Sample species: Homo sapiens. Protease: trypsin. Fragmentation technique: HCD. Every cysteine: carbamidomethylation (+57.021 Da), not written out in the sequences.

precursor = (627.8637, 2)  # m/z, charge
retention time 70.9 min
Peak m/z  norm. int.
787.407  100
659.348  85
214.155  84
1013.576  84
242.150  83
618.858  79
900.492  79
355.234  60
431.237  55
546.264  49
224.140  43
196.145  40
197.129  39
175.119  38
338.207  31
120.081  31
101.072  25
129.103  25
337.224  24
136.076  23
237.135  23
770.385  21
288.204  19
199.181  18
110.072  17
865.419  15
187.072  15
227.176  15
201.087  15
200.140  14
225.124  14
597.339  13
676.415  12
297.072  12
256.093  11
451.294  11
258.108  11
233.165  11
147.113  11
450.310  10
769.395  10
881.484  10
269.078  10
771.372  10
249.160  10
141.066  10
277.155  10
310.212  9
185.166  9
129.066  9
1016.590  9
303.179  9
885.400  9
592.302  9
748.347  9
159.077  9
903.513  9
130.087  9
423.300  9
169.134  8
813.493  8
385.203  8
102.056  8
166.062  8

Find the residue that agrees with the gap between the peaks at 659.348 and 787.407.
That is a gap of 128.059, so it matches glutamine (Q) (residue mass 128.059).

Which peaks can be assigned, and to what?
- 101.072: a1
- 175.119: y1
- 199.181: int. LL-CO
- 214.155: a2
- 224.140: b2-H2O
- 225.124: b2-NH3
- 227.176: int. LL
- 242.150: b2
- 303.179: y2
- 337.224: b3-H2O
- 338.207: b3-NH3
- 355.234: b3
- 431.237: y3
- 450.310: b4-H2O
- 451.294: b4-NH3
- 546.264: y4
- 618.858: prec-H2O++
- 659.348: y5
- 770.385: y6-NH3
- 787.407: y6
- 900.492: y7
- 1013.576: y8

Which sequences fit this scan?
1) QLLLQLN(+0.98)QQR, 0.95

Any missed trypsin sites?
The peptide contains none.

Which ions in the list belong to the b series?
b2 and b3.